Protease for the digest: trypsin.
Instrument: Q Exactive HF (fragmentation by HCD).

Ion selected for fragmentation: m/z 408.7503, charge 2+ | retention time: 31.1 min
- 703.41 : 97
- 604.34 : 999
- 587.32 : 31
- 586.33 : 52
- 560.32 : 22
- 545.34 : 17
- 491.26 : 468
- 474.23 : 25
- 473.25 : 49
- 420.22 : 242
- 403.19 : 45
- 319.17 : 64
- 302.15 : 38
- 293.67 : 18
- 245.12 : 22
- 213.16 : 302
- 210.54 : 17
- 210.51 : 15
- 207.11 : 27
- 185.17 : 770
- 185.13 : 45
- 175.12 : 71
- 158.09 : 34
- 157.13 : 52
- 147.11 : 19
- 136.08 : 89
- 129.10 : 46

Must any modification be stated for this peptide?
Negative.

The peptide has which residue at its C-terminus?
It is arginine (R).

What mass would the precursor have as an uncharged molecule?
It is 815.486 Da, since (m/z − 1.00728) × 2 gives that value.

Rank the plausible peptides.
LVIATGSR (99%)

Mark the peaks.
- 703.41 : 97 y7
- 604.34 : 999 y6
- 587.32 : 31 y6-NH3
- 586.33 : 52 y6-H2O
- 560.32 : 22 ?
- 545.34 : 17 ?
- 491.26 : 468 y5
- 474.23 : 25 y5-NH3
- 473.25 : 49 y5-H2O
- 420.22 : 242 y4
- 403.19 : 45 y4-NH3
- 319.17 : 64 y3
- 302.15 : 38 y3-NH3
- 293.67 : 18 y6-H2O^2
- 245.12 : 22 y2-NH3
- 213.16 : 302 b2
- 210.54 : 17 ?
- 210.51 : 15 ?
- 207.11 : 27 ?
- 185.17 : 770 a2
- 185.13 : 45 int IA
- 175.12 : 71 y1
- 158.09 : 34 y1-NH3
- 157.13 : 52 int IA-CO
- 147.11 : 19 ?
- 136.08 : 89 ?
- 129.10 : 46 ?

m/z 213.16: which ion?
Ion: b2. m/z: 213.16. Corresponds to the first 2 residues (LV), charge 1+.

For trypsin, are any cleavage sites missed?
None were missed.

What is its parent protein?
Oxidoreductase (CD630_16230, Q186H7), residues 555 to 562.

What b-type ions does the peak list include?
b2.